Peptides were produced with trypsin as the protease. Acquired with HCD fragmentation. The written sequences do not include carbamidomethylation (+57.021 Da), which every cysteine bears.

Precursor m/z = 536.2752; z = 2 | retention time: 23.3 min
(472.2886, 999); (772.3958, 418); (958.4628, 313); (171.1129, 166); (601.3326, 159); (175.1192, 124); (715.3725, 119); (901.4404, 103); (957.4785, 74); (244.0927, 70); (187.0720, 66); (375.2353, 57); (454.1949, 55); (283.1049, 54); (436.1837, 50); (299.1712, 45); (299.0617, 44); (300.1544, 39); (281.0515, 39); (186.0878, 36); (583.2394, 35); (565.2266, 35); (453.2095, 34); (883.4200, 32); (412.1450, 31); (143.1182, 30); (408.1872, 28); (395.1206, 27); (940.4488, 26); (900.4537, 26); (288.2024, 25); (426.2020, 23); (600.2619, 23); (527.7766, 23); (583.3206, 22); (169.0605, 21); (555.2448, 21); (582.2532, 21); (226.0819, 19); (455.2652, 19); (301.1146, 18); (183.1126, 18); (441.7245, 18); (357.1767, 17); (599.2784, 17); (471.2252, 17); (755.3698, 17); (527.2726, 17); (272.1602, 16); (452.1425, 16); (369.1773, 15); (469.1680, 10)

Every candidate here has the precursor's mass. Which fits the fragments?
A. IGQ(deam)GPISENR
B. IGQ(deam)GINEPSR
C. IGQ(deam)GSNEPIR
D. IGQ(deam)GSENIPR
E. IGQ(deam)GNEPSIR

Which one? E, IGQ(deam)GNEPSIR. Looking at matched b and y ions, we get 8 for A, 8 for B, 9 for C, 8 for D and 14 for E.

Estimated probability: 0.99
Explained peaks:
ion	m/z
a2	143.1182
b2	171.1129
y1	175.1192
GQ(deam) internal	187.0720
NE-H2O internal	226.0819
NE internal	244.0927
a3	272.1602
y2	288.2024
b3	300.1544
Q(deam)GN internal	301.1146
b4	357.1767
y3	375.2353
b5-H2O	453.2095
b5-NH3	454.1949
y4-NH3	455.2652
b5	471.2252
y4	472.2886
prec-H2O++	527.2726
b6-H2O	582.2532
b6-NH3	583.2394
y5-H2O	583.3206
b6	600.2619
y5	601.3326
y6	715.3725
y7-NH3	755.3698
y7	772.3958
y8-H2O	883.4200
y8	901.4404
y9-H2O	940.4488
y9	958.4628